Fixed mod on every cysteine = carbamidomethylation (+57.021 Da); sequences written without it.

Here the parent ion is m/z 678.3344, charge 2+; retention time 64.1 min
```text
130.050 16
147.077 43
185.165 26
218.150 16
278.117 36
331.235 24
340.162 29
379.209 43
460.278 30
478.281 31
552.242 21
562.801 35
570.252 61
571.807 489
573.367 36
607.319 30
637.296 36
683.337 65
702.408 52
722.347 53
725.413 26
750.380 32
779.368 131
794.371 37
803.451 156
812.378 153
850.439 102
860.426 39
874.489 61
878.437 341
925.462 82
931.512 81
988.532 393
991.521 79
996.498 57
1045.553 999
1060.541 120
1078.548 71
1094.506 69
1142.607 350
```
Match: LQHVEDGVLSMQ
Reliability: 0.99
Modifications: none; Elemental formula: C57H94N16O20S; Theoretical neutral mass: 1354.6551 Da; Error: -0.6 ppm; Explained intensity: 25%; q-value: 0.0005; From protein: Cytoskeleton-associated protein 4 (CKAP4, Q07065); Measured neutral mass: 1354.654 Da; Cleavage: one end was not made by the enzyme; Residues the ladder does not order: L1-H3
Fragment annotation:
m/z 878.437: b8
m/z 779.368: b7
m/z 1060.541: b10-H2O
m/z 850.439: a8
m/z 991.521: b9
m/z 1078.548: b10
m/z 722.347: b6
m/z 147.077: y1
m/z 379.209: b3
m/z 860.426: b8-H2O
m/z 278.117: y2
m/z 478.281: b4
m/z 607.319: b5
m/z 130.050: y1-NH3

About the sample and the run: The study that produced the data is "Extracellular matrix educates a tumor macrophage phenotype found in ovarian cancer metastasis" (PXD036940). Species sampled: Homo sapiens. Decellularized tissue sections; ECM enriched, solubilized in 8 M urea, reduced, alkylated, Lys-C and trypsin digested; label-free nanoUPLC-MS/MS (Orbitrap), Mascot search. Experimental condition: clinical group: ovarian cancer metastasis; extract: ECM enrichment, urea solubilization, trypsin digest. The protease here was trypsin. Tandem mass spectra were obtained on Q Exactive.